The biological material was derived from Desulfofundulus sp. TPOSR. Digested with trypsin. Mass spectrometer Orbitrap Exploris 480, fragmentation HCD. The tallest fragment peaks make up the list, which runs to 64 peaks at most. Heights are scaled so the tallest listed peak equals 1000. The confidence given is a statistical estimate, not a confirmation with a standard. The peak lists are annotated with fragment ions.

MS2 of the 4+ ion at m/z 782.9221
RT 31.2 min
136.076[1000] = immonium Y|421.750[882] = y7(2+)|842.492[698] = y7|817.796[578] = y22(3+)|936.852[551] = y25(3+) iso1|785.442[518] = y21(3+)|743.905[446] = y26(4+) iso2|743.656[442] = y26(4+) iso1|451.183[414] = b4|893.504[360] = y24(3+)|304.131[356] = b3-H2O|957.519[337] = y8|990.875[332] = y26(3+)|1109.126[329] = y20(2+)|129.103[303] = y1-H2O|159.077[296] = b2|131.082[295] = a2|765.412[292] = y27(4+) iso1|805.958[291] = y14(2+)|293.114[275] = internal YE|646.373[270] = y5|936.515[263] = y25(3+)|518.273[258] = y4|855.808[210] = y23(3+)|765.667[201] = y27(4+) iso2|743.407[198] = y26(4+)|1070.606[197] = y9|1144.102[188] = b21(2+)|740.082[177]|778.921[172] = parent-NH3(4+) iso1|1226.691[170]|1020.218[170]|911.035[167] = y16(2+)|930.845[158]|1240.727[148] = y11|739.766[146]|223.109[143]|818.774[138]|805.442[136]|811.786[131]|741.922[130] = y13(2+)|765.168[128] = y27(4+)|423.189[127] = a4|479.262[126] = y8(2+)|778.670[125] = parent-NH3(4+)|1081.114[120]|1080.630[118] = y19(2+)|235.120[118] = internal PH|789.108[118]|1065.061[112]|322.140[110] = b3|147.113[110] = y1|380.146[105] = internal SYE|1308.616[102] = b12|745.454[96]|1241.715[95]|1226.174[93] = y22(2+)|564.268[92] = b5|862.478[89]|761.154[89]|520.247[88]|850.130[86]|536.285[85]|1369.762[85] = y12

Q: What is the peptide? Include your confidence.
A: ASYEINPHGPNQPIKLEGLIDPVKGQWK
Conf.: 0.99